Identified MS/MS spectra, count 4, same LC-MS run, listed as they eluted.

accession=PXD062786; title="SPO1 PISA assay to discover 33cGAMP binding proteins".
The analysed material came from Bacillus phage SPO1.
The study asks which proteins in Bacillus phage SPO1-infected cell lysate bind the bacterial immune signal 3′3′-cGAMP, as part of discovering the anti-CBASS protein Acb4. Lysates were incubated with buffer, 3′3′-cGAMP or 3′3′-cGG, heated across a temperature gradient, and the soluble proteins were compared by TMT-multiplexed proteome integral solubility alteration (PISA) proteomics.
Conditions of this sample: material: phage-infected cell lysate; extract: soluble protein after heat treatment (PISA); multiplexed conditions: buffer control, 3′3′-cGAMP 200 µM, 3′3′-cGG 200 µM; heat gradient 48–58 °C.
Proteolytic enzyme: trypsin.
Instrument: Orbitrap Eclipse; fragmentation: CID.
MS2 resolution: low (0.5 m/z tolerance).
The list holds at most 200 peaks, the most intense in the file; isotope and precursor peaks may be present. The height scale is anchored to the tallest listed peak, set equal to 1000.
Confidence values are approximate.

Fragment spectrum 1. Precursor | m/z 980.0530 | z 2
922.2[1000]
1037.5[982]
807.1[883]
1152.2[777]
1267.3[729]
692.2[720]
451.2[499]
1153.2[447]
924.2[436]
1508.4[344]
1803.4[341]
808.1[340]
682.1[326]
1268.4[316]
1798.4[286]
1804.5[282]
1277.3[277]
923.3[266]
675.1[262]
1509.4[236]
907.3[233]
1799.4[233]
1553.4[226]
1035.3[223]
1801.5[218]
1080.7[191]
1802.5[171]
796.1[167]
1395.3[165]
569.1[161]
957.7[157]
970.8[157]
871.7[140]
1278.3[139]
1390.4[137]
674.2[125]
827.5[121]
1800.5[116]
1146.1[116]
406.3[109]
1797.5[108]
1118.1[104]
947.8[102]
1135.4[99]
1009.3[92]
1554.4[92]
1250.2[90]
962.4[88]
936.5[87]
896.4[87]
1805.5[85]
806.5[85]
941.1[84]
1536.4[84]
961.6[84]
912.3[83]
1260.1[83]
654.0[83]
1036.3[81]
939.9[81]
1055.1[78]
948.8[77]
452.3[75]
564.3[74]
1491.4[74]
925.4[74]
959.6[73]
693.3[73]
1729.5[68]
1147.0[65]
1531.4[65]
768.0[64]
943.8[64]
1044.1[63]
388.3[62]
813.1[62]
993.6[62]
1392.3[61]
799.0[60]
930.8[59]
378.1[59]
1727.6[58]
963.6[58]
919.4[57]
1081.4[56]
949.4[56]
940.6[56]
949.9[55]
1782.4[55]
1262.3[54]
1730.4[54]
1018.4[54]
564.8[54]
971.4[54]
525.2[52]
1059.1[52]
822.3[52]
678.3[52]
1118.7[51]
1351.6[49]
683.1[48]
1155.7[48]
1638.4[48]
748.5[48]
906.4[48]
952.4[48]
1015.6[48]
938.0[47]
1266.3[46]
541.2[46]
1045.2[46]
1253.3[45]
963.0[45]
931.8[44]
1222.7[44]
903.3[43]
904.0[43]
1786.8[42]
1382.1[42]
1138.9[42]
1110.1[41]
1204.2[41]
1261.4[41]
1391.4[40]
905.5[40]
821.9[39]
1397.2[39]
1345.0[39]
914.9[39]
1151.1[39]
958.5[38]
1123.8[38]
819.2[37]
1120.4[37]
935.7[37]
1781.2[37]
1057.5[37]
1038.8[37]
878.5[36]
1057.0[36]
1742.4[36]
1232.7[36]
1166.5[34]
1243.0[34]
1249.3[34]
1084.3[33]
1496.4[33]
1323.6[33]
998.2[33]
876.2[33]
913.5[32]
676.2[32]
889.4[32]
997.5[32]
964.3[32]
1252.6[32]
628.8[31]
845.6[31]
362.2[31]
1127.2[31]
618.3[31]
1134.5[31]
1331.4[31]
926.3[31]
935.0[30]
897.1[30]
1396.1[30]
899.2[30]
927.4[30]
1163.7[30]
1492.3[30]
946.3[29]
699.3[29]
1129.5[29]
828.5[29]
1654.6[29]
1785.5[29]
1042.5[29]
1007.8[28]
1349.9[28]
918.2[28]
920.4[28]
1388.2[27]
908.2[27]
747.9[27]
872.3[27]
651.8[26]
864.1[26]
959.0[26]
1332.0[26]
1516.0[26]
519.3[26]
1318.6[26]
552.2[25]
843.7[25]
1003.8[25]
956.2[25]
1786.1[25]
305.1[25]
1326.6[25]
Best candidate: [TMTpro]-TYINQLN[Deamidated]DQIK[TMTpro] (confidence 0.99)
Fragment matches: y5 = 922.2, b6 = 1037.5, y4 = 807.1, b7 = 1152.2, b8 = 1267.3, y3 = 692.2, y1 = 451.2, b7 isotope = 1153.2, b5 = 924.2, b10 = 1508.4, y4 isotope = 808.1, b3 = 682.1, b8 isotope = 1268.4, y8 = 1277.3, y5 isotope = 923.3, y3-17 = 675.1, b10 isotope = 1509.4, b5-17 = 907.3, y10 = 1553.4, y6 = 1035.3, b4 = 796.1, b9 = 1395.3, b2 = 569.1, precursor-18^2 = 970.8, y8 isotope = 1278.3, y9 = 1390.4, y3-18 = 674.2, b7-17 = 1135.4, a6 = 1009.3, y10 isotope = 1554.4, b8-17 = 1250.2, y10-17 = 1536.4, a3 = 654.0, y6 isotope = 1036.3, y1 isotope = 452.3, y3 isotope = 693.3, a1 = 378.1, b3 isotope = 683.1, y9 isotope = 1391.4, b8-18 = 1249.3, y3-17 isotope = 676.2, b5-17 isotope = 908.2

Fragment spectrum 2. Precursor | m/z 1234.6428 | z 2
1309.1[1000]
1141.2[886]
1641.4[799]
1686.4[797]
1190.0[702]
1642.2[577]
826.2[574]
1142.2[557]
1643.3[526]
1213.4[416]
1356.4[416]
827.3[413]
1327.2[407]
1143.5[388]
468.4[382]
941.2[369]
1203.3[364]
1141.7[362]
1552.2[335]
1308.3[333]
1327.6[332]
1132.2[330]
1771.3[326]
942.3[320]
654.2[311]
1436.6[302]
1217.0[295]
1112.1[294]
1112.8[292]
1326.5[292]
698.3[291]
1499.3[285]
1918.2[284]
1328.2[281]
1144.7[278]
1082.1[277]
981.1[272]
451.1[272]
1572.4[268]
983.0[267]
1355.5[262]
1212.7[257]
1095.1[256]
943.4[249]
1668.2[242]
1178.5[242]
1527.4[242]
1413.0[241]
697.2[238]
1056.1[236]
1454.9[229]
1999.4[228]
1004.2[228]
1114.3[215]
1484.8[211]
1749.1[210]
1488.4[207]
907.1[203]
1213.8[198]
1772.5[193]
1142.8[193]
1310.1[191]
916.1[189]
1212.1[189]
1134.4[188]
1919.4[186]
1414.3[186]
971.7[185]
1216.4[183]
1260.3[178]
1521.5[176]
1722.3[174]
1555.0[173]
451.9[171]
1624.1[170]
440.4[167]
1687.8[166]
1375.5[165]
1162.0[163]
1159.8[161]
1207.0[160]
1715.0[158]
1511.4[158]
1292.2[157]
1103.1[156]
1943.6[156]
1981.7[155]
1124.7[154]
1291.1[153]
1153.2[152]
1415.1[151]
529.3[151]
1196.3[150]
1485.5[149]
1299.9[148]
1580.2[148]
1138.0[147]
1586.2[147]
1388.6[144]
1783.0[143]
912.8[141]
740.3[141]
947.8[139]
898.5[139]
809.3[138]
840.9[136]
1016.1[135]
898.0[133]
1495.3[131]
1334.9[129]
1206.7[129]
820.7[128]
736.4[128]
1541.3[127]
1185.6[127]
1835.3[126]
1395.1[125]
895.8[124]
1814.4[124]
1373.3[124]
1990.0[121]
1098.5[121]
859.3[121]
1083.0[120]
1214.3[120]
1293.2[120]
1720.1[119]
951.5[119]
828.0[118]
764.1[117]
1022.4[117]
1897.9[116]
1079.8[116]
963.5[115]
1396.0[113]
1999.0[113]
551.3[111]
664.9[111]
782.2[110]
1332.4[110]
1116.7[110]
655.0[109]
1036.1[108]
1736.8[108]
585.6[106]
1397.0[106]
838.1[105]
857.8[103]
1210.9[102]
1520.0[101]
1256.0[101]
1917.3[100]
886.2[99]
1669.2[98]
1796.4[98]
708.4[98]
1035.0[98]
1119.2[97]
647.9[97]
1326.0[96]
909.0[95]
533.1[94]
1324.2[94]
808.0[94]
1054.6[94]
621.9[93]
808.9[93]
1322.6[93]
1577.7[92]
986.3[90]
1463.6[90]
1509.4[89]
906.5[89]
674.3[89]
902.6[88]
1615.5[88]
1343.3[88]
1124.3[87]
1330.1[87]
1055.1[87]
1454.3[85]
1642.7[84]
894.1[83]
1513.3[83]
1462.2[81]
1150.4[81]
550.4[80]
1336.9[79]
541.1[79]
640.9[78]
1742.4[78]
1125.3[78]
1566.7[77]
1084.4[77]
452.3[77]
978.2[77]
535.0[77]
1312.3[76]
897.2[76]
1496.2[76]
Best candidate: [TMTpro]-YGEQNSETISLDEFVK[TMTpro] as its M+1 isotope (confidence 0.99)
Fragment matches: y4 = 826.2, b8 = 1213.4, b1 = 468.4, y5 = 941.2, y7 = 1141.7, b3 = 654.2, b9 = 1326.5, y1 = 451.1, y9 = 1355.5, y3 = 697.2, y10 = 1484.8, b4 = 782.2, b3 isotope = 655.0, y6 = 1054.6, y2 = 550.4, a7 = 1084.4

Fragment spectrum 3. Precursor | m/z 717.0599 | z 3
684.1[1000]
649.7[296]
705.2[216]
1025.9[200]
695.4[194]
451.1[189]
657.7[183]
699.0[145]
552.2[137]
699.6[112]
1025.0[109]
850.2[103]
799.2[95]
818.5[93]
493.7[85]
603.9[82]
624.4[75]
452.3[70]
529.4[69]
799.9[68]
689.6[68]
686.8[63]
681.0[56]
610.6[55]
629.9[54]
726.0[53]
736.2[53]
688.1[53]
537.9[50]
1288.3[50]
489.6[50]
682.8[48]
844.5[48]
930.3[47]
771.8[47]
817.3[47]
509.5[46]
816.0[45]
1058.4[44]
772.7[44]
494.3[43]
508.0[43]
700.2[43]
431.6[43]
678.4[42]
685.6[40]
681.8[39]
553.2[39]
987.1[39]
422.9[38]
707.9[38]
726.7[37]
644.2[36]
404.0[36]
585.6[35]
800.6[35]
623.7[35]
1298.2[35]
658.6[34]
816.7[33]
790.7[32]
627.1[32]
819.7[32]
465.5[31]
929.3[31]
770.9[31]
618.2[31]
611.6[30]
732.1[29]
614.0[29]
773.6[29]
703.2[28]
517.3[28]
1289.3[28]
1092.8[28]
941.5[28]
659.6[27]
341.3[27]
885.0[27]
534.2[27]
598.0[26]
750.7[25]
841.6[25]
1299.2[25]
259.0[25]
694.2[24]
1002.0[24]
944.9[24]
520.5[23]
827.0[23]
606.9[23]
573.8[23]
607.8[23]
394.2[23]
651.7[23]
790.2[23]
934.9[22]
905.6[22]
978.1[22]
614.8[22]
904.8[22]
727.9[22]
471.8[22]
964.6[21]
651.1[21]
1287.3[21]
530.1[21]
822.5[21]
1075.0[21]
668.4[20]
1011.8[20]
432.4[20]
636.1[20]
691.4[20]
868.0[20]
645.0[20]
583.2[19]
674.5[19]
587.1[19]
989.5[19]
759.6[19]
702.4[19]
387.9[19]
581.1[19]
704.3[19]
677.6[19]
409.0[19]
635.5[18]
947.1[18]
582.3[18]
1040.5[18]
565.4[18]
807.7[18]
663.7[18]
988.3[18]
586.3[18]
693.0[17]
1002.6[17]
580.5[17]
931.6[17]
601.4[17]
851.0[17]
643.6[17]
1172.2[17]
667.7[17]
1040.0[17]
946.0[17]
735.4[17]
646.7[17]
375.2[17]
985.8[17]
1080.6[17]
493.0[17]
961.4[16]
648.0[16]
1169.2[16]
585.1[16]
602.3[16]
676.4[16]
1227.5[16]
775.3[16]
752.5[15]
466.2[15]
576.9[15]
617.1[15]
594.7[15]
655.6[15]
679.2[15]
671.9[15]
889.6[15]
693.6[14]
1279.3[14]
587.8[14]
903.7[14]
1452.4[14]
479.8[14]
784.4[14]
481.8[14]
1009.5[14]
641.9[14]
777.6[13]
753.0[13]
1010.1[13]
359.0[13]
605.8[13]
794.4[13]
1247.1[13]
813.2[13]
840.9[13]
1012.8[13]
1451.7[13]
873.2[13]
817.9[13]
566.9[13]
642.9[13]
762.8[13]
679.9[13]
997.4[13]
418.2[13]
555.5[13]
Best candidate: [TMTpro]-VLGLELGADDYM[Oxidation]TK[TMTpro] (confidence 0.90)
Fragment matches: y1 = 451.1, y3 = 699.0, y2 = 552.2, b13^2 = 850.2, b12^2 = 799.2, b7^2 = 493.7, y2 isotope = 553.2, b1 = 404.0, b6 = 929.3, b2 = 517.3

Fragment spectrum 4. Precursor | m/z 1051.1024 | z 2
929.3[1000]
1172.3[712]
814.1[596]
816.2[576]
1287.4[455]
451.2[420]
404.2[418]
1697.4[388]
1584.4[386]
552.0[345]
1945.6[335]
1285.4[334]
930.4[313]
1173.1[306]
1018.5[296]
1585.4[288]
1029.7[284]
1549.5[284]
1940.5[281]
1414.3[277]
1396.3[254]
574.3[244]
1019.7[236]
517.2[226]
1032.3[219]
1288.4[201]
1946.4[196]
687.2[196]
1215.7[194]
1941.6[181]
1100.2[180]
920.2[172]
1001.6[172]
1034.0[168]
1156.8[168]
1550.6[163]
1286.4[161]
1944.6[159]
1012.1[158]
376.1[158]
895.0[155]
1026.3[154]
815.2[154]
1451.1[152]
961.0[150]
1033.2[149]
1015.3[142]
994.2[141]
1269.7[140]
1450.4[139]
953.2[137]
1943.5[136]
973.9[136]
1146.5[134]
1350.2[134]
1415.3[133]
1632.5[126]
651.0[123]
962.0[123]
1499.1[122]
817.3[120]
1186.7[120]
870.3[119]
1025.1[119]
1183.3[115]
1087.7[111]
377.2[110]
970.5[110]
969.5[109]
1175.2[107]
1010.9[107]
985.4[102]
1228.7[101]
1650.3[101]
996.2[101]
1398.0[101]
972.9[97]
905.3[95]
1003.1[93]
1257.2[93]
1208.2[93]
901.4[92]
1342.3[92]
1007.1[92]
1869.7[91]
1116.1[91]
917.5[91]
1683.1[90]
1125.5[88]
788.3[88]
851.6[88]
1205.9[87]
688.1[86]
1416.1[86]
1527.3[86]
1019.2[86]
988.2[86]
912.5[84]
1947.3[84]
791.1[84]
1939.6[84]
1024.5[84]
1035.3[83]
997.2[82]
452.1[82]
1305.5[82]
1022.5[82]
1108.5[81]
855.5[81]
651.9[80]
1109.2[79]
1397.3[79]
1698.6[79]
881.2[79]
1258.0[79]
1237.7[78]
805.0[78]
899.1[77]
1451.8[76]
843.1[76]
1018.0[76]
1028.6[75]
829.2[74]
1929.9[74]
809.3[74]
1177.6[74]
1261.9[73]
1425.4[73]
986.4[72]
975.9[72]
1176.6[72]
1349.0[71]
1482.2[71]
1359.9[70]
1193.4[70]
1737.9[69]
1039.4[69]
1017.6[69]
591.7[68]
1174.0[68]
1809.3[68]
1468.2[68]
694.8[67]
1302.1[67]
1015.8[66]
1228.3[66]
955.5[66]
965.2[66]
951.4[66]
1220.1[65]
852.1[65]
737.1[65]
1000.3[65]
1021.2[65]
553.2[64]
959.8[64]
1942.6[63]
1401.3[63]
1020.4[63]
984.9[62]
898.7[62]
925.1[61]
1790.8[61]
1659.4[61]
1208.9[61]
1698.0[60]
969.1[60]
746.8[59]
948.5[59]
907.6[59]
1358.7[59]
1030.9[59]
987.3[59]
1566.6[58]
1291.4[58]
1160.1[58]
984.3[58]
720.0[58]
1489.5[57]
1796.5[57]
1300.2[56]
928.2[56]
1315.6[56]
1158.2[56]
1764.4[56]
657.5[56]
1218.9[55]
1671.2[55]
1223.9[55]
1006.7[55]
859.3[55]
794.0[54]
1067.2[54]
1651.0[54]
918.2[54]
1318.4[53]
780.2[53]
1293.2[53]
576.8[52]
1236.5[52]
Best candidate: [TMTpro]-VIGLEIGADDYVTK[TMTpro] (confidence 0.99)
Fragment matches: b6 or y5 = 929.3, y8 = 1172.3, y4 = 814.1, b5 = 816.2, b10 = 1287.4, y1 = 451.2, b1 = 404.2, y12 = 1584.4, y2 = 552.0, y9 = 1285.4, y8 isotope = 1173.1, y12 isotope = 1585.4, b12 = 1549.5, y10 = 1414.3, b3 = 574.3, b2 = 517.2, b10 isotope = 1288.4, b4 = 687.2, b12 isotope = 1550.6, y9 isotope = 1286.4, a1 = 376.1, y6-18 = 1026.3, y4 isotope = 815.2, b11 = 1450.4, y10 isotope = 1415.3, b13-18 = 1632.5, y3 = 651.0, b5 isotope = 817.3, a5 = 788.3, b4 isotope = 688.1, y1 isotope = 452.1, b8-18 = 1039.4, y2 isotope = 553.2, y12-18 = 1566.6